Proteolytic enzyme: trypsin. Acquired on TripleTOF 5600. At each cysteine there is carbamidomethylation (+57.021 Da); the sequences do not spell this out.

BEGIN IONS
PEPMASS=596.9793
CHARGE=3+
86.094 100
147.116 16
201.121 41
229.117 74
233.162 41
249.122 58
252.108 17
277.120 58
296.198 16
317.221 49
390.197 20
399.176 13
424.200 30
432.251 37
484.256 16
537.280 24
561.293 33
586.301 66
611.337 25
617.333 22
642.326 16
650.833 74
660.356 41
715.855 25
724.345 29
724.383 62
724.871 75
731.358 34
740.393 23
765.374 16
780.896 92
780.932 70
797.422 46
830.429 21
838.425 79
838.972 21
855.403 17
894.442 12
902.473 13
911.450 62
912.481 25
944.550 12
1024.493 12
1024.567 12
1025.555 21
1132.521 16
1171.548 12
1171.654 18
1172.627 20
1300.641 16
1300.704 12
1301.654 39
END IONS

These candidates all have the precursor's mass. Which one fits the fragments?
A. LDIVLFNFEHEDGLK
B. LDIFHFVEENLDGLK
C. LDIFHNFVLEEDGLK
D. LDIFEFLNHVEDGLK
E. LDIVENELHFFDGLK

D fits best. The b and y ion matches total 7 for A, 8 for B, 10 for C, 13 for D and 6 for E.

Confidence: 0.99
Peaks accounted for: 317.221 y3 +GLK, 432.251 y4 +D, 561.293 y5 +E, 660.356 y6 +V, 797.422 y7 +H, 911.450 y8 +N, 586.301 y10^2 +FL, 1300.641 y11 +E, 650.833 y11^2, 780.896 y13^2 +IF, 838.425 y14^2 +D, 229.117 b2 +LD, 765.374 b6, 894.442 y8-NH3, 642.326 y11-NH3^2, 715.855 y12-NH3^2, 201.121 a2, 249.122 int. FE-CO, 252.108 int. NH, 277.120 int. FE, 86.094 immonium L/I